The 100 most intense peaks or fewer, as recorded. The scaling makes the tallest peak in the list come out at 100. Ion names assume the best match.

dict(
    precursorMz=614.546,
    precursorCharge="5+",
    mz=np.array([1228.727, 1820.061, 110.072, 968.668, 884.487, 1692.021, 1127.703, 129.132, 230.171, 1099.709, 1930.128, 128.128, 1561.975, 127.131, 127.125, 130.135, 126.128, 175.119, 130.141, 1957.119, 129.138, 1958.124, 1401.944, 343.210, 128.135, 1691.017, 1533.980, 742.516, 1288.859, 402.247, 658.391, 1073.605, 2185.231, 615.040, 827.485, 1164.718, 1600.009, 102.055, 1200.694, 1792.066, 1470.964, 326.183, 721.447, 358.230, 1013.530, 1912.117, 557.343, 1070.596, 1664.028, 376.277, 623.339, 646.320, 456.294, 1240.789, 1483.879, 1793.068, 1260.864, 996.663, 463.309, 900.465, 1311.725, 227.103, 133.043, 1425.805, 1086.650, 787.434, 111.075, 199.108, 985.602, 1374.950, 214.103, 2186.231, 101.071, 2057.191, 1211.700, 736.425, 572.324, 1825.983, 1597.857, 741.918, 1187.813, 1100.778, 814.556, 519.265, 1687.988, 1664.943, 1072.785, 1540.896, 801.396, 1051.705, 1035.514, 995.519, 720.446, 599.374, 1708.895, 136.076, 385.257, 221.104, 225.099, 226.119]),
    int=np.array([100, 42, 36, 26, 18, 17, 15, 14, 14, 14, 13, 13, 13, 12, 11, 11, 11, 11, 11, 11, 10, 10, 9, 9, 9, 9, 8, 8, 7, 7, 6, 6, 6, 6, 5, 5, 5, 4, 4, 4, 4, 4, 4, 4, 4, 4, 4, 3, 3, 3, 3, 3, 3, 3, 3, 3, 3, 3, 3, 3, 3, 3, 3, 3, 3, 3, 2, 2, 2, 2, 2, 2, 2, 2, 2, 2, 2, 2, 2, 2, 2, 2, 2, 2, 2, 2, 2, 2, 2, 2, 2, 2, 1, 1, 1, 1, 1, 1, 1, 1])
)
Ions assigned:
102.055	imm(E)
110.072	imm(H)
111.075	imm(H) iso1
126.128	tag reporter
127.125	tag reporter
127.131	tag reporter
128.128	tag reporter
128.135	tag reporter
129.132	tag reporter
129.138	tag reporter
130.135	tag reporter
130.141	tag reporter
133.043	imm(C(cam))
175.119	y(1)
230.171	tag ion
326.183	y(3)-NH3
343.210	y(3)
456.294	y(4)
557.343	y(5)
658.391	y(6)
787.434	y(7)
884.487	y(8)
995.519	y(9)-H2O
1013.530	y(9)
1072.785	a(4)
1100.778	b(4)
1187.813	b(5)
1260.864	a(6)
1288.859	b(6)
1401.944	b(7)
1533.980	a(8)
1561.975	b(8)
1691.017	b(9)
1692.021	b(9) iso1
1792.066	a(10)
1793.068	a(10) iso1
1820.061	b(10)
1957.119	b(11)
1958.124	b(11) iso1
2185.231	b(13)
2186.231	b(13) iso1
Proposed peptide: (+229.16)-K(+229.16)K(+229.16)GVSTLC(+57.02)EEHVEPETTLPAR
Assignment confidence: 99%
PTMs: a TMT 6/10/11-plex tag on the N-terminus, a TMT 6/10/11-plex tag on K1, a TMT 6/10/11-plex tag on K2 and carbamidomethylation on C8; Elemental formula: C125[13C]12H229N32[15N]3O41S; Cleavages seen: 16 of 20; Species: Homo sapiens

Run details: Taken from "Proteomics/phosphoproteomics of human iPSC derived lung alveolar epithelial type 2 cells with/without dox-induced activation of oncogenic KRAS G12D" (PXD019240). The analysed material came from Homo sapiens. Experimental condition: strain: iPSC line with NKX2-1 GFP and SFTPC tdTomato reporters; material: iPSC-derived alveolar epithelial type 2 cells; genotype: doxycycline-inducible KRAS G12D in AAVS1; extract: whole proteome; tmt mix: doxycycline vs vehicle. Digested with trypsin. Note that the instrument was Q Exactive HF-X. The peak lists were processed by MaxQuant, which moves fragments of known charge to their 1+ m/z.